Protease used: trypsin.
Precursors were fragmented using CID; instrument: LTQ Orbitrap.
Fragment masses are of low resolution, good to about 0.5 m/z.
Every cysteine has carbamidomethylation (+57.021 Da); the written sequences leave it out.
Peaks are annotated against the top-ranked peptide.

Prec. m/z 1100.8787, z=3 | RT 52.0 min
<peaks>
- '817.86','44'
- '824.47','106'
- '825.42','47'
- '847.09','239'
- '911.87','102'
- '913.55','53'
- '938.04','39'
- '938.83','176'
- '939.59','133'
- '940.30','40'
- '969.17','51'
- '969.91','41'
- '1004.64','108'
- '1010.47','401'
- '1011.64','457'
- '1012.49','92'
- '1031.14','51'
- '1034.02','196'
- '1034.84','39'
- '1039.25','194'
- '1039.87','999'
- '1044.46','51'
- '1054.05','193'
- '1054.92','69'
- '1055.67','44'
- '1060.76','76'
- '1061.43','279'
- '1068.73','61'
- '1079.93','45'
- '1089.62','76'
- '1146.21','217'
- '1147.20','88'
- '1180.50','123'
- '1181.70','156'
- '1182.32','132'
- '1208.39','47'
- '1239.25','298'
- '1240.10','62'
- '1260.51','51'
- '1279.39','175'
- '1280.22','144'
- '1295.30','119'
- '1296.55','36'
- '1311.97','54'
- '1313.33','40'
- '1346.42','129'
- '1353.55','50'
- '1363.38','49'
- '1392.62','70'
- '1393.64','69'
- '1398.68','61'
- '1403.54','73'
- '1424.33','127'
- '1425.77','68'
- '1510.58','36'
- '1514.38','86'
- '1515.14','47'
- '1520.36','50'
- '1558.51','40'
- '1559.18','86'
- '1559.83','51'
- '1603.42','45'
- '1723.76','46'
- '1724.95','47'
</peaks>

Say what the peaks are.
1039.87  y29+++
1011.64  y19++
1010.47  y9+
1239.25  b24++
1061.43  b20++
847.09  b16++
1146.21  b22++
938.83  b18++
1279.39  b12+
1181.70  b23++
1280.22  b12+ isotope
1182.32  y22++
1346.42  y25++
1180.50  y11+
824.47  y7+
1559.18  y29++
1392.62  b13+
1393.64  b13+ isotope
1398.68  b27++
1559.83  b15-H2O+
1520.36  b29++
1363.38  b26++
1724.95  y16+ isotope
825.42  y7+ isotope
1723.76  y16+

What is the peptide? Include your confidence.
1) ALPNVDATRPEDLGKDAIEDAVADFTANESR (very strong, 99%)